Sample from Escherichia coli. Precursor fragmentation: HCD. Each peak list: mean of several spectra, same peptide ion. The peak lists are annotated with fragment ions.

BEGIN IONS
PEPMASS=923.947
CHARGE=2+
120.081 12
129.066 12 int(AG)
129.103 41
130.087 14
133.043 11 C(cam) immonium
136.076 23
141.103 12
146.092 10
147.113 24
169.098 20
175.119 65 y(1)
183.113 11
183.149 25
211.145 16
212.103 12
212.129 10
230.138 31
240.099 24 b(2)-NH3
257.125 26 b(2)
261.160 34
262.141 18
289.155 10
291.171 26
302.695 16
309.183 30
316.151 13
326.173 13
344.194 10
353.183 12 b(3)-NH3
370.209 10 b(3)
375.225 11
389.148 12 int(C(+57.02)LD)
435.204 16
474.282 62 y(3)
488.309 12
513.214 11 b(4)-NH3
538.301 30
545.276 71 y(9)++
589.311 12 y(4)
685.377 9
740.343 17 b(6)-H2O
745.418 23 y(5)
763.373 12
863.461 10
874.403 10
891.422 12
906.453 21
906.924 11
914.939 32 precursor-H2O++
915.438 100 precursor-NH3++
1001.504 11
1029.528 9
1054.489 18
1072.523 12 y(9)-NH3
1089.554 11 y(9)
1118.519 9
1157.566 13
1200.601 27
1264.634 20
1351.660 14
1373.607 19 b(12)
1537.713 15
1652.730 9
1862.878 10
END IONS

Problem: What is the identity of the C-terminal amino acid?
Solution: R, that is, arginine.

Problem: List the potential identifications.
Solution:
- QQLC(+57.02)LDAGTDRDWLR: very high

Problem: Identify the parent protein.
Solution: Penicillin-insensitive murein endopeptidase (mepA, P0C0T5), residues 184 to 198.

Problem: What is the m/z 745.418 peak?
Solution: The ion at m/z 745.418 is y(5), corresponding to the last 5 residues (RDWLR), charge 1+.

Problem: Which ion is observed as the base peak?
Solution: m/z 915.438 is assigned as precursor-NH3++, that is, the whole peptide after loss of ammonia.

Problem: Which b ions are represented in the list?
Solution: b2, b3 and b12.